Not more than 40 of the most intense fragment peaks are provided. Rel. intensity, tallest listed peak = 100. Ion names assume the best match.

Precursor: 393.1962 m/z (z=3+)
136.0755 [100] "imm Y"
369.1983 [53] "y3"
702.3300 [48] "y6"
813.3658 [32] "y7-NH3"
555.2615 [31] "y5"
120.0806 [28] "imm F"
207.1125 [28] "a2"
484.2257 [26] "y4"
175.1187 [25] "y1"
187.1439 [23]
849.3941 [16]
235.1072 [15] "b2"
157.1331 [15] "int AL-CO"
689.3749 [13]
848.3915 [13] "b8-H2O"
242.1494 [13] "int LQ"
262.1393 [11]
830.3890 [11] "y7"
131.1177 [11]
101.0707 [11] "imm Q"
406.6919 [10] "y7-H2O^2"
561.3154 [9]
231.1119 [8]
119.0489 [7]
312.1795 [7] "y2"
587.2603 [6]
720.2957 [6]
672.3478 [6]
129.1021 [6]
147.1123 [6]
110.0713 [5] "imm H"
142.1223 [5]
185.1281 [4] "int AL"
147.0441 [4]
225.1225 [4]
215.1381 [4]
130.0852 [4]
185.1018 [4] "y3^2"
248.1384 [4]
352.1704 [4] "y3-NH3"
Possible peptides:
1. YALQFADGHR - 99%
Mods: none
Molecular formula: C53H76N16O15
Matched intensity: 76%
Order not shown by the fragments: Y1-A2

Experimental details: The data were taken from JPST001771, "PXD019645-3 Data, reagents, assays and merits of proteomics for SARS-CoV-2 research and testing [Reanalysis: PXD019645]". Experimental condition: material: cells. Protease used: trypsin. Tandem mass spectra were obtained on Orbitrap Fusion Lumos.